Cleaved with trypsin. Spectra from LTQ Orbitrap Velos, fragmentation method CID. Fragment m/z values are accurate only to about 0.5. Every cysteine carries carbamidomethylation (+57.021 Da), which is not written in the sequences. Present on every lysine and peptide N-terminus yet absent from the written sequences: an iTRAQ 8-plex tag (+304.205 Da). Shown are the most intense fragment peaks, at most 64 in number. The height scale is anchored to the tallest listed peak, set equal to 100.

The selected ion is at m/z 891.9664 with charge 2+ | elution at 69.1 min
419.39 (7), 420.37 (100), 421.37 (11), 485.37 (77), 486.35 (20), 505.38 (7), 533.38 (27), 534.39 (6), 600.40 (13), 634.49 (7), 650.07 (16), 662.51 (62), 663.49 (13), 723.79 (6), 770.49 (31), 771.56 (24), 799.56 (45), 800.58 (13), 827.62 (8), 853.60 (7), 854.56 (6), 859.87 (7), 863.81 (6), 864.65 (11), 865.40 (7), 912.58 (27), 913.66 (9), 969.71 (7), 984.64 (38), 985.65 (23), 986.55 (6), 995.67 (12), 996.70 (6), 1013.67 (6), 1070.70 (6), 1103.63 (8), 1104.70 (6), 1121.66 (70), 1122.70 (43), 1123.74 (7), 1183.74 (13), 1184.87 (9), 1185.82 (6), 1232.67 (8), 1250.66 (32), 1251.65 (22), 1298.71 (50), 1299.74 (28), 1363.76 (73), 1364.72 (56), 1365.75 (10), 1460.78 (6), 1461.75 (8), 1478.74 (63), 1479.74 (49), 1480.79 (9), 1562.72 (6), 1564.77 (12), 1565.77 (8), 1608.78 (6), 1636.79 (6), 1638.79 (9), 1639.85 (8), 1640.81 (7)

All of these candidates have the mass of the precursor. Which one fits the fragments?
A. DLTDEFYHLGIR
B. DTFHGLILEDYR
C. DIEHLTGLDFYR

DIEHLTGLDFYR (C).

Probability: 0.99
What each peak is:
m/z 420.37: b1
m/z 421.37: b1 M+1
m/z 485.37: y3
m/z 486.35: y3 M+1
m/z 505.38: a2
m/z 533.38: b2
m/z 534.39: b2 M+1
m/z 600.40: y4
m/z 634.49: a3
m/z 650.07: b9²⁺
m/z 662.51: b3
m/z 663.49: b3 M+1
m/z 770.49: y6
m/z 799.56: b4
m/z 800.58: b4 M+1
m/z 853.60: y7-H2O
m/z 912.58: b5
m/z 913.66: b5 M+1
m/z 984.64: y8
m/z 985.65: y8 M+1
m/z 995.67: b6-H2O
m/z 996.70: b6-H2O M+1
m/z 1013.67: b6
m/z 1070.70: b7
m/z 1103.63: y9-H2O
m/z 1121.66: y9
m/z 1122.70: y9 M+1
m/z 1183.74: b8
m/z 1184.87: b8 M+1
m/z 1232.67: y10-H2O
m/z 1250.66: y10
m/z 1251.65: y10 M+1
m/z 1298.71: b9
m/z 1299.74: b9 M+1
m/z 1363.76: y11
m/z 1364.72: y11 M+1
m/z 1608.78: b11